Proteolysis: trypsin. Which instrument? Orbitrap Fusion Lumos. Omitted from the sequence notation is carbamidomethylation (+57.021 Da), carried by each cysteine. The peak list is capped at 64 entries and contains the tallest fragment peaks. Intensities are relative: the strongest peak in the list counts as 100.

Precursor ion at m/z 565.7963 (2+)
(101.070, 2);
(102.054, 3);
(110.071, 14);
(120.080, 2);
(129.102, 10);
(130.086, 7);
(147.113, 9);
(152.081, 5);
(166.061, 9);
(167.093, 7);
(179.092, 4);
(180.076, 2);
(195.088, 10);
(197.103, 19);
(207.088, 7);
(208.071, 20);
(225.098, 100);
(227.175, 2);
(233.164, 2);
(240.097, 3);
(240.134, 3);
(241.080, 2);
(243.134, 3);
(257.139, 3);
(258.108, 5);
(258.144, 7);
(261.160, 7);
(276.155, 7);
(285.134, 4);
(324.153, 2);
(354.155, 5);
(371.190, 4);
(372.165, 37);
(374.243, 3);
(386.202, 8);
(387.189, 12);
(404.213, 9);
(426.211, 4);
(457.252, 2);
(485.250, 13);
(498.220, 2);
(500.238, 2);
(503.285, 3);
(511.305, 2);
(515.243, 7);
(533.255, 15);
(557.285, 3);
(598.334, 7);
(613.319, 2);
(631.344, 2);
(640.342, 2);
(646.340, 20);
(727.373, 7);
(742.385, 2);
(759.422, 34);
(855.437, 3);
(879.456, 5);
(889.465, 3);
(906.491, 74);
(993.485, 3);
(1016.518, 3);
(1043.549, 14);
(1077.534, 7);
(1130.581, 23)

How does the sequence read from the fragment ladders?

For the precursor at m/z 565.7963 in charge state 2+, the neutral mass is 1129.578 Da.

From the C-terminus, the y series, with water plus one proton (19.018) as its origin:
y1 147.113: +128.095 = K
y2 276.155: +129.042 = E
y3 404.213: +128.058 = Q
y4 533.255: +129.042 = E
y5 646.340: +113.085 = L/I
y6 759.422: +113.082 = L/I
y7 906.491: +147.069 = F
y8 1043.549: +137.058 = H
Taking the last y ion from MH+ leaves 87.04 = S

b series, read from the N-terminus, beginning at a proton (1.007):
b2 225.098: +224.091 = a gap that fits H + S (order open)
b3 372.165: +147.067 = F
b4 485.250: +113.085 = L/I
b5 598.334: +113.084 = L/I
b6 727.373: +129.039 = E
b7 855.437: +128.064 = Q
Last b -> MH+ - H2O (whole peptide): 257.14 = a gap that fits E + K, or R + T (order open)

The sequence assigned to this spectrum is SHFLLEQEK, and its computed mass is 1129.577 Da. These steps cannot tell L from I.

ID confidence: 99%
Assignments: b2 (225.10); y7 (906.49); b3 (372.17); y6 (759.42); p (1130.58); y5 (646.34); a2 (197.10); y4 (533.26); y8 (1043.55); imm. H (110.07); b4 (485.25); y3-NH3 (387.19); y1-H2O (129.10); y3 (404.21); y1 (147.11); y3-H2O (386.20); y4-H2O (515.24); b6 (727.37); y1-NH3 (130.09); y2-H2O (258.14); y2 (276.16); b2-H2O (207.09); b5 (598.33); internal FL (261.16); internal EQ (258.11); b3-H2O (354.16); internal LEQ (371.19); internal HF (285.13); internal EQ-H2O (240.10); internal FLLE (503.29); internal FLL (374.24); imm. E (102.05); internal LE (243.13); y7-NH3 (889.47); internal HF-CO (257.14); b7 (855.44); p-NH3^2 (557.29); internal FL-CO (233.16); internal LL (227.18); internal LEQE (500.24); imm. Q (101.07); imm. F (120.08); a4 (457.25); internal HFLL (511.31)